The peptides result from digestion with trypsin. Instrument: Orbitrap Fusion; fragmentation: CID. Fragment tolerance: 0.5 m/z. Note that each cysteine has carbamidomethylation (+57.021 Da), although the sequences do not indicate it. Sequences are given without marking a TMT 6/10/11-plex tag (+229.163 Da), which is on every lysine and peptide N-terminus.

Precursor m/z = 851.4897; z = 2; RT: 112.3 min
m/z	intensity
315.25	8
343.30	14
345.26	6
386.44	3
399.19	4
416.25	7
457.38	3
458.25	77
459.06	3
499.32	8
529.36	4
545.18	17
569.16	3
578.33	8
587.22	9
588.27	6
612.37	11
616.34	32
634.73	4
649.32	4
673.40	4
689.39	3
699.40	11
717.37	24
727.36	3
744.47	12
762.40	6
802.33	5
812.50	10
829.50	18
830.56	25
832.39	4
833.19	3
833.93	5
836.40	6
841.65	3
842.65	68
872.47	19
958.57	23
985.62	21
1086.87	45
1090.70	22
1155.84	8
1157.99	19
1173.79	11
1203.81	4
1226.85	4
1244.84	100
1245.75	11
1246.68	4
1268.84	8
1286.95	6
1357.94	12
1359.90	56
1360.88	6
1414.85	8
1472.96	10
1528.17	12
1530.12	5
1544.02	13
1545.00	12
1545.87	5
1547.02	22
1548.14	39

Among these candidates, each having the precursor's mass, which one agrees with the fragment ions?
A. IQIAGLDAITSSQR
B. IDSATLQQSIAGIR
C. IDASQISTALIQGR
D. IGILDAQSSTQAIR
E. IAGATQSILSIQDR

Option B, IDSATLQQSIAGIR. In terms of matched b and y ions, the counts are 6 for A, 22 for B, 12 for C, 7 for D and 4 for E.

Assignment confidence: confident
Assignments: 315.25 [a1] | 343.30 [b1] | 345.26 [y3] | 399.19 [y4-NH3] | 416.25 [y4] | 458.25 [b2] | 459.06 [b2 isotope] | 529.36 [y5] | 545.18 [b3] | 616.34 [y6 or b4] | 689.39 [a5] | 699.40 [b5-H2O] | 717.37 [b5] | 727.36 [y7-NH3] | 744.47 [y7] | 812.50 [b6-H2O] | 830.56 [b6] | 842.65 [p-H2O++] | 872.47 [y8] | 958.57 [b7] | 985.62 [y9] | 1086.87 [y10] | 1155.84 [b9-H2O] | 1157.99 [y11] | 1173.79 [b9] | 1226.85 [y12-H2O] | 1244.84 [y12] | 1245.75 [y12 isotope] | 1268.84 [b10-H2O] | 1286.95 [b10] | 1357.94 [b11] | 1359.90 [y13] | 1360.88 [y13 isotope] | 1414.85 [b12]